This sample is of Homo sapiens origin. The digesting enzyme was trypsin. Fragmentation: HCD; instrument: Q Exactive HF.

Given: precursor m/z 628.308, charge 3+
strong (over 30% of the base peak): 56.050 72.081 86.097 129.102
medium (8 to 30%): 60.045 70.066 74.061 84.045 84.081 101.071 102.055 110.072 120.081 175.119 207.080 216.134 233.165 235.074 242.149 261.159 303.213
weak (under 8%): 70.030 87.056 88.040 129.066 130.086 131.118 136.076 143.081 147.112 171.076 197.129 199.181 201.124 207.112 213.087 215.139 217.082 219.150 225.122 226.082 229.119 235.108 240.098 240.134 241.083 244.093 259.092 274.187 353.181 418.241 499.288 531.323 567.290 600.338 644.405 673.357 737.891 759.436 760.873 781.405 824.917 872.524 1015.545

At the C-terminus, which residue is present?
Residue: lysine (K).

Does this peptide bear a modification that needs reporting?
Yes: oxidation on M1.

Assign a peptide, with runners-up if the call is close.
M(ox)SSSEEESKIDLLDRK
Estimated confidence: 0.99
Also possible: -

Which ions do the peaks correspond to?
86.097 is Imm-L/I, 129.102 is y1-H2O, 84.081 is Imm-K-NH3, 74.061 is y1++, 235.074 is b2, 102.055 is Imm-E, 207.080 is a2, 84.045 is Imm-E-H2O, 60.045 is Imm-S, 303.213 is y2, 147.112 is y1, 759.436 is y6, 644.405 is y5, 418.241 is y3, 872.524 is y7, 88.040 is Imm-D, 130.086 is y1-NH3, 171.076 is b2-CH4SO, 824.917 is y14++, 600.338 is y10-NH3++, 737.891 is y12++, 531.323 is y4, 781.405 is y13++

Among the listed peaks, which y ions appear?
y1, y2, y3, y4, y5, y6, y7, y12, y13 and y14.